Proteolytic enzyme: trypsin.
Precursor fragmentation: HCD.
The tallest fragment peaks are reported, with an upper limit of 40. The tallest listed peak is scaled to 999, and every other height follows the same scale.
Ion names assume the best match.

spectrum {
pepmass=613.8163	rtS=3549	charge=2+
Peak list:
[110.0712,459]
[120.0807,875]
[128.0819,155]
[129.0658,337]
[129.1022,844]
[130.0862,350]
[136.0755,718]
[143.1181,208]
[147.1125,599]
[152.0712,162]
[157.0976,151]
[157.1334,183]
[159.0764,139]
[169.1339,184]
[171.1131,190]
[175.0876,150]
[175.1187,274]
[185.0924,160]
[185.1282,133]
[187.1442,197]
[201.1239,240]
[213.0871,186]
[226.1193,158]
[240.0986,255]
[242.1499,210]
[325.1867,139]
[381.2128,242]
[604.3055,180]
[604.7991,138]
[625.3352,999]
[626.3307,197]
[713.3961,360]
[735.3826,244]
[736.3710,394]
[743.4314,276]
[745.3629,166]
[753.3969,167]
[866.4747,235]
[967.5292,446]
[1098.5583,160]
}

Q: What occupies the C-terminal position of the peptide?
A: Lysine (K).

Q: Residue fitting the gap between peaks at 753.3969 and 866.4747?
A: The gap amounts to 113.0778; the matching residue is leucine or isoleucine (L/I) at residue mass 113.0841.

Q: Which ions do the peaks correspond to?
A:
- 120.0807: imm(F)
- 129.0658: b2
- 129.1022: y1-H2O
- 130.0862: y1-NH3
- 147.1125: y1
- 226.1193: int(QP)
- 242.1499: int(LQ)
- 381.2128: y3
- 625.3352: y5
- 735.3826: y6-H2O
- 736.3710: y6-NH3
- 753.3969: y6
- 866.4747: y7
- 967.5292: y8
- 1098.5583: y9

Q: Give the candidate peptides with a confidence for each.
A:
  GAMTLQPFSFK (prob. 0.99)

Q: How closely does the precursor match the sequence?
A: Calc. m/z 613.8155, error +1.2 ppm.

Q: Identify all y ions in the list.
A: y1, y3, y5, y6, y7, y8 and y9.